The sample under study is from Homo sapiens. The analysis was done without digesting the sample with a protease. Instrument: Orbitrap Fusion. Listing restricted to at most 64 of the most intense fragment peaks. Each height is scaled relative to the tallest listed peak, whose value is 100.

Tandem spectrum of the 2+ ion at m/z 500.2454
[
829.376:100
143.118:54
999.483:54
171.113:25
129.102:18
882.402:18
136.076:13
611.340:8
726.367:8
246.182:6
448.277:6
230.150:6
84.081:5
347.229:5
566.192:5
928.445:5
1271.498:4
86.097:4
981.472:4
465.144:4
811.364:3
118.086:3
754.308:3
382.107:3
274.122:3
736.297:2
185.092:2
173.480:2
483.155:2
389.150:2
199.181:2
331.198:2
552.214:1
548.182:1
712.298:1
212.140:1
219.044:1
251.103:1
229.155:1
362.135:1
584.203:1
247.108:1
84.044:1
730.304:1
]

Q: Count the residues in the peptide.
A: Residue count: 9.

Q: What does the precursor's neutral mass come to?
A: Multiplying (m/z − 1.00728) by 2 gives a neutral mass of 998.476 Da.

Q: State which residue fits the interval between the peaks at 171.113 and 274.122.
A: The distance between the peaks is 103.009, which fits the residue mass of cysteine (C), 103.009.

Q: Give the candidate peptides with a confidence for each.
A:
* AVCDYTTKV - almost certain, 99%

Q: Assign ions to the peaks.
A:
- 84.08: Imm-K-NH3
- 118.09: y1
- 136.08: Imm-Y
- 143.12: a2
- 171.11: b2
- 212.14: int. TK-H2O
- 219.04: int. CD
- 229.16: y2-NH3
- 230.15: int. TK
- 246.18: y2
- 274.12: b3
- 331.20: int. TTK
- 347.23: y3
- 382.11: int. CDY
- 389.15: b4
- 448.28: y4
- 483.16: int. CDYT
- 552.21: b5
- 611.34: y5
- 726.37: y6
- 736.30: b7-H2O
- 754.31: b7
- 811.36: y7-H2O
- 829.38: y7
- 882.40: b8
- 928.45: y8
- 999.48: precursor

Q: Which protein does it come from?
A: Zinc finger homeobox protein 4 (ZFHX4, Q86UP3), residues 1024 to 1032.

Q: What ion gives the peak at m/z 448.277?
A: At m/z 448.277 the ion is y4, which denotes the last 4 residues (TTKV), charge 1+.

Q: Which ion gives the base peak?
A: For m/z 829.376, the assignment is y7: the last 7 residues (CDYTTKV), charge 1+.

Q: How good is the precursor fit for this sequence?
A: The deviation from the calculated m/z of 500.2444 is +2.0 ppm.